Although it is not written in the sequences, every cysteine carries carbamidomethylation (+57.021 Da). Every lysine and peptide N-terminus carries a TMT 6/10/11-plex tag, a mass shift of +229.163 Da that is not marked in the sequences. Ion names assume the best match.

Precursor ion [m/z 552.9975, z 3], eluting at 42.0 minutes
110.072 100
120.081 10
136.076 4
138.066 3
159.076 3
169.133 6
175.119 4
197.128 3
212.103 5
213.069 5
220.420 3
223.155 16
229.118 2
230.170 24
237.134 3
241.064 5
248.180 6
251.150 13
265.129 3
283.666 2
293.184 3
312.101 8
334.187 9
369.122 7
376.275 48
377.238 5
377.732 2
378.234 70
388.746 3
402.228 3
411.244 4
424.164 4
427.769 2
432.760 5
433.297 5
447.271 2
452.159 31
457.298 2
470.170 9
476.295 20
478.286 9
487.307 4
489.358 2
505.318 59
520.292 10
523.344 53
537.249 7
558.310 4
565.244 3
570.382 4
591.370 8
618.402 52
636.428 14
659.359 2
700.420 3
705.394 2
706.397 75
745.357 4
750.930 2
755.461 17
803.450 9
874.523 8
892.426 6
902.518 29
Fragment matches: 376.275 is y1, 505.318 is y2, 618.402 is y3, 755.461 is y4, 378.234 is y4++, 427.769 is y5++, 476.295 is y6++, 377.238 is b1, 478.286 is b2, 591.370 is b3, 706.397 is b4, 803.450 is b5, 902.518 is b6, 520.292 is b7++, 487.307 is y2-H2O, 874.523 is a6, 169.133 is internal-PV-CO, 197.128 is internal-PV, 223.155 is internal-HI-CO, 229.118 is internal-ID, 237.134 is internal-VH, 251.150 is internal-HI, 334.187 is internal-PVH, 447.271 is internal-PVHI, 110.072 is Imm-H, 120.081 is Imm-F, 230.170 is intact tag
Likeliest peptide: FTIDPVHIEK - secure, 99%
Mods: only the fixed ones
Formula: C72[13C]8H127N15[15N]2O20
Calculated monoisotopic mass: 1655.9652 Da
Precursor error: +3.3 ppm
Matched intensity: 72%
Protein match: Carbohydrate kinase family protein (DQK91_09390, A0A6P1ZHZ5)
Position in protein: 127-136
Species: Oceanidesulfovibrio marinus
Measured neutral mass: 1655.971 Da
Order taken from the database: none

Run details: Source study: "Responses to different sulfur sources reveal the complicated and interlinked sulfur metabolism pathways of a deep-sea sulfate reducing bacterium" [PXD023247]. The sample analysed here came from Oceanidesulfovibrio marinus. Sample details: run type: fraction series; strain: CS1; material: cells. Enzymatic digestion was performed using trypsin. Fragmentation by HCD; spectra measured on Q Exactive Plus.